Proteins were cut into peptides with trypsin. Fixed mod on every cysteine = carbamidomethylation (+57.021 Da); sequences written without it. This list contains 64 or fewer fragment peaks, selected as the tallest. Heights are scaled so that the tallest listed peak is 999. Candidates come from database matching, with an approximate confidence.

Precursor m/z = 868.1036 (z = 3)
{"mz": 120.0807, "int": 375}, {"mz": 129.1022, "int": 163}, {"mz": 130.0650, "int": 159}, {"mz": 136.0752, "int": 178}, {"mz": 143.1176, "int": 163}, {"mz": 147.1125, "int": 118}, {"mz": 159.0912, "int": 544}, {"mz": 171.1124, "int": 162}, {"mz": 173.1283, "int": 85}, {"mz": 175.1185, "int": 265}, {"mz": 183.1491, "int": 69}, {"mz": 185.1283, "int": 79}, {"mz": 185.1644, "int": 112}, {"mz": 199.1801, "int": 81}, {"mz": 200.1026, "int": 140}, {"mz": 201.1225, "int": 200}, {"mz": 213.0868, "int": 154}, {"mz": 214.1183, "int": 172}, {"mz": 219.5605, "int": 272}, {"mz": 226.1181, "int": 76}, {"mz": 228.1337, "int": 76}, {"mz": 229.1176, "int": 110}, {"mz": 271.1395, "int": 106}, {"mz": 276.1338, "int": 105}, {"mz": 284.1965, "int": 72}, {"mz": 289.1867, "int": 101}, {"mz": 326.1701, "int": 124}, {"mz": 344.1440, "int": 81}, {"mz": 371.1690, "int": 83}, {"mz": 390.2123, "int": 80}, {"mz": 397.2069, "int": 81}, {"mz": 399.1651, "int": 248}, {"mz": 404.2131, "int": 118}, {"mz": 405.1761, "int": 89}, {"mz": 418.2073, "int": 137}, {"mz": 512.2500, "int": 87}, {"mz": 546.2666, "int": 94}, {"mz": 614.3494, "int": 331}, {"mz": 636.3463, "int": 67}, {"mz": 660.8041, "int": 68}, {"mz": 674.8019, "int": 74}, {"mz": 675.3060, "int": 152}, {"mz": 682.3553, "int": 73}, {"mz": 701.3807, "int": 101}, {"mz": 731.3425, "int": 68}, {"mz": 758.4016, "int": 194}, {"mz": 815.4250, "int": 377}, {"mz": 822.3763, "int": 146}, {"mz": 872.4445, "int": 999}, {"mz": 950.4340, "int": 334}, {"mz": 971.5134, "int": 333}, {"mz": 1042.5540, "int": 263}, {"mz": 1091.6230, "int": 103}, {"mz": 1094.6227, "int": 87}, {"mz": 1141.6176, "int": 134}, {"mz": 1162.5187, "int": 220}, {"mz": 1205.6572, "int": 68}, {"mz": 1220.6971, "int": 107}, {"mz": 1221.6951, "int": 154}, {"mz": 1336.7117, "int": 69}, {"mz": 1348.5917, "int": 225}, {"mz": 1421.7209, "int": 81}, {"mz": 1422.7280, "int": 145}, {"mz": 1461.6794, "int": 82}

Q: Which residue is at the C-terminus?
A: Lysine, symbol K.

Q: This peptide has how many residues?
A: 26 residues.

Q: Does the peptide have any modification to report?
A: No, there is none to report.

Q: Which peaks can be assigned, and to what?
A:
imm F: 120.08
y1-H2O: 129.10
VA-CO internal: 143.12
y1: 147.11
imm W: 159.09
VA internal: 171.11
b3: 200.10
y2-NH3: 201.12
PD internal: 213.09
AAA internal: 214.12
QP internal: 226.12
AVG internal: 228.13
ID internal: 229.12
b4: 271.14
FQ internal: 276.13
IVA internal: 284.20
y3: 289.19
PID internal: 326.17
a5: 390.21
PIDA internal: 397.21
PDW internal: 399.17
y4: 404.21
FQE internal: 405.18
b5: 418.21
PDWI internal: 512.25
b6: 546.27
y6: 614.35
b7: 675.31
PDWIVA internal: 682.36
y7: 701.38
y8: 758.40
y9: 815.43
b8: 822.38
y10: 872.44
b9: 950.43
y11: 971.51
y12: 1042.55
y13: 1141.62
b11: 1162.52
b12: 1348.59
b13: 1461.68

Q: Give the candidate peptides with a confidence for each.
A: GAAAFQEFQPDWIVAVGGGSPIDAAK
Probability: 0.99

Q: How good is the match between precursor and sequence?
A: Error in ppm: +1.0 (calculated m/z 868.1027).

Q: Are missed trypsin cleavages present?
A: No, none.

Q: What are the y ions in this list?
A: y1, y3, y4, y6, y7, y8, y9, y10, y11, y12 and y13.

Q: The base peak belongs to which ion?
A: m/z 872.4445 is identified as y10, representing the last 10 residues (GGGSPIDAAK), charge 1+.